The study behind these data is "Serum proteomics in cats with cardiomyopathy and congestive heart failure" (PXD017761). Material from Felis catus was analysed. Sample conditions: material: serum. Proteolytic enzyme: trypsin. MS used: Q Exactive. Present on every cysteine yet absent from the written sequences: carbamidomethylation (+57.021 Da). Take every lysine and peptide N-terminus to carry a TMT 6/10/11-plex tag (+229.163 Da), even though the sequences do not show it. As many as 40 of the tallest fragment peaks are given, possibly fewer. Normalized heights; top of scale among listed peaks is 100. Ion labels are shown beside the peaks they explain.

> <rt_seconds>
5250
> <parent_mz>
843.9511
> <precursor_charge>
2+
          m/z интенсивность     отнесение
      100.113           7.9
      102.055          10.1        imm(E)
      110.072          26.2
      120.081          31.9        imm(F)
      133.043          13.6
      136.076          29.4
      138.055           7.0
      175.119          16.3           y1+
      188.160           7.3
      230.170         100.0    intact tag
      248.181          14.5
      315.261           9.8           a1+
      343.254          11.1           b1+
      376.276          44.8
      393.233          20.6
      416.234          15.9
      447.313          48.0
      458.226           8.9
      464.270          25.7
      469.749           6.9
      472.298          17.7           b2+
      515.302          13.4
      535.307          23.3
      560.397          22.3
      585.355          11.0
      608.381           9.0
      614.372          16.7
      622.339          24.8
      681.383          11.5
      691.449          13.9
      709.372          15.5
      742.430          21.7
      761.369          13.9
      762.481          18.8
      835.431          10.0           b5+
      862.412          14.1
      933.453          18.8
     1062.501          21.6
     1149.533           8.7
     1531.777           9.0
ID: LEEFSLSGTFATR
Match confidence: probable, 90%
Chemical formula: C73[13C]4H120N17[15N]O24 | Calculated mass: 1685.8827 Da | Error: +2.9 ppm | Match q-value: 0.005 | From protein: CN hydrolase domain-containing protein (VNN1, A0ABI7XBF9) | Protein positions: 464-476 | Species: Felis catus | Residues the ladder does not order: E3-S5, L6-T12
Likely also present: IECETAESTEDCIAMIAK (3+, m/z 843.75): y1+ = 376.28; y2+ = 447.31; y3+ = 560.40; b4+ = 761.37; b5+ = 862.41; b6+ = 933.45; b7+ = 1062.50; b8+ = 1149.53